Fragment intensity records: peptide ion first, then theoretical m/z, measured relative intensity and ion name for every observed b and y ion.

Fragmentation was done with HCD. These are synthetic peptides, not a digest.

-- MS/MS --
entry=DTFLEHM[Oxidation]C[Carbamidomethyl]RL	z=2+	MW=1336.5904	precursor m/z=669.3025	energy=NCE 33
m/z,Intensity,ion
132.102,3.1,y1
217.082,88.0,b2
288.203,16.9,y2
364.150,100.0,b3
366.668,52.7,y5(2+)
431.189,29.2,y6(2+)
448.234,49.3,y3
477.234,29.0,b4
487.731,56.9,y7(2+)
561.265,72.1,y8(2+)
595.269,63.1,y4
603.755,15.2,b9(2+)
606.277,13.1,b5
611.789,32.9,y9(2+)
732.328,96.0,y5
743.336,13.6,b6
861.371,88.6,y6
890.371,3.4,b7
974.455,36.7,y7
1121.523,9.8,y8

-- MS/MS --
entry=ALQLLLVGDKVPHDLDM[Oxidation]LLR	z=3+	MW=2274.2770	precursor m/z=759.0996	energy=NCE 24
m/z,Intensity,ion
175.119,19.8,y1
185.128,11.7,b2
313.187,29.5,b3
426.271,29.2,b4
539.355,36.0,b5
563.290,49.0,y9(2+)
652.439,32.1,b6
676.871,27.2,y11(2+)
751.508,25.1,b7
762.896,71.9,y13(2+)
812.430,100.0,y14(2+)
868.972,58.4,y15(2+)
925.514,92.6,y16(2+)
982.056,56.3,y17(2+)
1125.572,32.0,y9
1150.719,19.2,b11

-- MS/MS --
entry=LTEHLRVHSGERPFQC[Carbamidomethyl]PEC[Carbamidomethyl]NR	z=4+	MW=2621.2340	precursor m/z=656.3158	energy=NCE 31
m/z,Intensity,ion
175.119,12.4,y1
215.139,10.3,b2
338.148,3.0,y5(2+)
375.716,6.3,b6(2+)
449.193,5.8,y3
481.241,3.5,b4
493.780,2.9,b8(2+)
537.296,3.9,b9(2+)
591.923,3.9,y14(3+)
649.992,8.1,b16(3+)
675.288,16.5,y5
676.979,17.9,y16(3+)
714.674,37.0,y17(3+)
725.357,1.8,b18(3+)
760.360,76.5,y18(3+)
775.335,12.9,y12(2+)
803.375,100.0,y19(3+)
816.715,2.1,b20(3+)
818.851,30.4,y13(2+)
835.319,5.3,y6
837.057,94.8,y20(3+)
849.494,2.8,b7
887.381,7.8,y14(2+)
894.469,2.2,b15(2+)
936.915,5.3,y15(2+)
1207.498,3.2,y9

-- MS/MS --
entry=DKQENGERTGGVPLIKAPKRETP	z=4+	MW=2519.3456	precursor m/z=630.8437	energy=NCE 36
m/z,Intensity,ion
116.071,39.0,y1
244.129,30.0,b2
364.208,16.6,y6(2+)
372.188,10.4,b3
399.727,11.5,y7(2+)
463.775,14.6,y8(2+)
520.317,7.0,y9(2+)
625.385,18.3,y11(2+)
630.357,76.0,y5
636.302,36.5,b12(2+)
684.829,12.3,b13(2+)
717.062,18.4,y20(3+)
727.410,100.0,y6
741.371,28.6,b14(2+)
759.749,28.1,y21(3+)
797.913,7.9,b15(2+)
798.447,60.9,y7
926.542,38.5,y8
1039.626,10.9,y9

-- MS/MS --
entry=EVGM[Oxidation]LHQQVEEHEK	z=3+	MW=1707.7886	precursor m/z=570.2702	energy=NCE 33
m/z,Intensity,ion
147.113,8.3,y1
207.111,1.8,y3(2+)
229.118,10.9,b2
271.632,0.7,y4(2+)
276.155,13.0,y2
286.140,0.8,b3
336.153,2.3,y5(2+)
385.688,4.3,y6(2+)
413.214,22.9,y3
470.221,0.9,b8(2+)
513.746,2.3,y8(2+)
542.257,20.9,y4
582.276,46.7,y9(2+)
584.277,1.4,b10(2+)
638.818,39.3,y10(2+)
671.299,49.5,y5
683.318,1.7,b6
712.335,10.6,y11(2+)
717.328,0.9,b12(2+)
740.846,100.0,y12(2+)
770.368,27.0,y6
781.849,1.6,b13(2+)
790.380,5.4,y13(2+)
898.427,10.0,y7
939.435,3.8,b8
1026.485,13.4,y8
1163.544,4.7,y9
1167.546,0.5,b10
1276.628,1.0,y10

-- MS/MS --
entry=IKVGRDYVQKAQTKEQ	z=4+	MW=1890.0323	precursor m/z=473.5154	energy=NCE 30
m/z,Intensity,ion
147.076,25.8,y1
242.186,4.3,b2
276.119,1.7,y2
335.206,1.9,b6(2+)
341.255,2.0,b3
404.214,3.9,y3
408.219,1.5,y10(3+)
416.730,5.4,y7(2+)
416.737,5.4,b7(2+)
466.272,2.5,b8(2+)
480.759,3.2,y8(2+)
505.262,7.4,y4
517.602,14.3,y13(3+)
530.293,5.4,y9(2+)
530.301,5.4,b9(2+)
550.625,100.0,y14(3+)
593.323,61.4,y15(3+)
633.320,8.7,y5
704.357,13.1,y6
775.900,1.6,y13(2+)
825.434,2.4,y14(2+)
832.452,5.1,y7
832.468,5.1,b7

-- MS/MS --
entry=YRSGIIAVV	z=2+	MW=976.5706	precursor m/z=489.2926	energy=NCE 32
m/z,Intensity,ion
118.086,13.0,y1
217.155,12.8,y2
320.172,1.2,b2
345.700,1.8,b6(2+)
381.219,1.7,b7(2+)
464.225,1.2,b4
577.309,21.6,b5
690.393,35.1,b6
761.430,100.0,b7
860.499,17.0,b8

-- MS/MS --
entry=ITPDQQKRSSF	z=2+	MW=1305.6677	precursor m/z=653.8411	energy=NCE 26
m/z,Intensity,ion
215.139,7.9,b2
440.735,2.0,y7(2+)
484.270,0.9,b8(2+)
496.251,1.8,y4
498.249,0.6,y8(2+)
527.786,1.0,b9(2+)
546.775,100.0,y9(2+)
571.302,2.1,b10(2+)
597.299,14.4,y10(2+)
624.346,1.3,y5
683.336,0.7,b6
752.405,1.1,y6
880.464,2.9,y7
995.490,1.3,y8
1092.543,16.9,y9

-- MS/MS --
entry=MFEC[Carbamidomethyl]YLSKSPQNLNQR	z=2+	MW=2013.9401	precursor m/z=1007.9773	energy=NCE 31
m/z,Intensity,ion
175.119,8.2,y1
279.116,20.4,b2
303.178,3.9,y2
408.159,14.1,b3
417.220,12.7,y3
530.305,7.1,y4
568.189,13.2,b4
644.347,8.9,y5
724.386,3.4,y12(2+)
731.253,14.1,b5
772.406,2.9,y6
804.402,13.9,y13(2+)
844.337,10.3,b6
868.923,13.3,y14(2+)
869.459,100.0,y7
931.369,6.9,b7
942.457,9.4,y15(2+)
956.491,97.8,y8
1084.586,36.2,y9
1146.496,21.9,b9
1171.618,78.7,y10
1284.702,25.5,y11
1447.765,14.0,y12

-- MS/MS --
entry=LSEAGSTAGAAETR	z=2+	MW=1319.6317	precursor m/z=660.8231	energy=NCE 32
m/z,Intensity,ion
175.119,9.7,y1
201.123,26.6,b2
276.167,19.0,y2
330.166,18.5,b3
401.203,8.9,b4
405.209,5.3,y3
458.225,8.0,b5
476.246,12.6,y4
547.283,10.6,y5
604.305,62.4,y6
675.342,48.3,y7
776.390,58.3,y8
863.422,42.8,y9
920.443,100.0,y10
991.480,62.8,y11
1120.523,17.4,y12
1207.555,16.4,y13

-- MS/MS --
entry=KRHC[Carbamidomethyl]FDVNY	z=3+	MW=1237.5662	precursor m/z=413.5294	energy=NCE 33
m/z,Intensity,ion
182.081,27.4,y1
211.635,1.4,b3(2+)
285.203,4.0,b2
291.650,4.4,b4(2+)
365.184,11.0,b5(2+)
422.262,4.3,b3
422.698,100.0,b6(2+)
472.232,13.7,b7(2+)
582.293,2.9,b4
729.361,3.3,b5
844.388,13.7,b6
943.457,0.7,b7

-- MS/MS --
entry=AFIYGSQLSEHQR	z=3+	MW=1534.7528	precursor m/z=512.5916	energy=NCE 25
m/z,Intensity,ion
175.119,1.4,y1
219.113,25.9,b2
303.178,2.9,y2
332.197,6.9,b3
440.236,4.7,y3
449.230,1.1,y7(2+)
492.746,6.8,y8(2+)
521.257,41.9,y9(2+)
569.279,2.7,y4
602.789,100.0,y10(2+)
656.311,8.8,y5
659.331,80.9,y11(2+)
732.865,5.2,y12(2+)
769.395,5.7,y6
897.454,1.3,y7
1041.507,6.1,y9

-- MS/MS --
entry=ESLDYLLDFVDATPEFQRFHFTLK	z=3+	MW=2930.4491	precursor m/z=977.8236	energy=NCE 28
m/z,Intensity,ion
217.082,8.6,b2
260.197,1.3,y2
330.166,3.2,b3
361.245,4.9,y3
445.193,13.7,b4
508.313,5.9,y4
608.256,13.1,b5
612.338,2.8,y9(2+)
645.372,2.3,y5
721.340,12.4,b6
725.385,14.0,y11(2+)
775.909,11.5,y12(2+)
792.440,1.2,y6
811.428,19.2,y13(2+)
834.424,4.3,b7
868.941,30.5,y14(2+)
918.476,28.7,y15(2+)
949.451,3.3,b8
992.010,44.1,y16(2+)
1049.523,86.2,y17(2+)
1076.600,1.6,y8
1096.520,1.9,b9
1106.065,100.0,y18(2+)
1162.607,56.1,y19(2+)
1223.668,1.7,y9
1244.139,28.0,y20(2+)
1301.652,22.0,y21(2+)
1358.194,4.6,y22(2+)
1449.764,10.8,y11
1550.811,2.1,y12
1736.875,1.4,y14

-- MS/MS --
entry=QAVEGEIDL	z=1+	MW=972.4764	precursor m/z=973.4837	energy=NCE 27
m/z,Intensity,ion
200.103,29.0,b2
247.129,6.0,y2
299.171,65.3,b3
360.213,19.5,y3
428.214,56.0,b4
485.235,23.5,b5
489.255,4.3,y4
546.277,6.8,y5
614.278,100.0,b6
675.320,31.3,y6
727.362,61.9,b7
774.388,22.0,y7
842.389,42.2,b8